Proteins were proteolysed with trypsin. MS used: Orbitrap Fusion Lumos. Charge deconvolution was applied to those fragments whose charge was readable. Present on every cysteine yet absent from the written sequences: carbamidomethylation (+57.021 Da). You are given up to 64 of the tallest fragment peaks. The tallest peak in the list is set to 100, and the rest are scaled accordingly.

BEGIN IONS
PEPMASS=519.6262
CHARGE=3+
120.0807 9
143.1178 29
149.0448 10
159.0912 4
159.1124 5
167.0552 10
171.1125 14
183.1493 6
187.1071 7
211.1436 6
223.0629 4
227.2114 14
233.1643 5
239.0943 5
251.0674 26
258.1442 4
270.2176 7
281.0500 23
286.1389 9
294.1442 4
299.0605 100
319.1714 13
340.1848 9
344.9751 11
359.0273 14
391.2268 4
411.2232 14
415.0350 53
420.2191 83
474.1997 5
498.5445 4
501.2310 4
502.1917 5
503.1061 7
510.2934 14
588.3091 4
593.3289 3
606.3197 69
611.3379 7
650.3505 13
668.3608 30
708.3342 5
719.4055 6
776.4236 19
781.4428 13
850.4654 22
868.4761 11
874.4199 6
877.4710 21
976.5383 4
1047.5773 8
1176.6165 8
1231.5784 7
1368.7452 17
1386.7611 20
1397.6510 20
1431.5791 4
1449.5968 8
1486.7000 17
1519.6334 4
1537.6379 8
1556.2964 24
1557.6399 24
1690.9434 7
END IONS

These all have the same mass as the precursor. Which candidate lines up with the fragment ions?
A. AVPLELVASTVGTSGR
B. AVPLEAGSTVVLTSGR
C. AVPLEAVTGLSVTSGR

C; AVPLEAVTGLSVTSGR. The number of matched b and y ions is 7 for A, 8 for B and 13 for C.

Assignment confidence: confident, 99%
Fragment annotation:
ion	m/z
a(2)	143.12
b(2)	171.11
internal VTG	258.14
y(3)	319.17
internal PLE	340.18
internal PLEA	411.22
y(4)	420.22
b(5)	510.29
y(6)-H2O	588.31
y(6)	606.32
internal PLEAVT	611.34
y(7)	719.41
y(8)	776.42
b(8)	781.44
y(9)	877.47
y(10)	976.54
y(11)	1047.58
y(12)	1176.62
y(14)-H2O	1368.75
y(14)	1386.76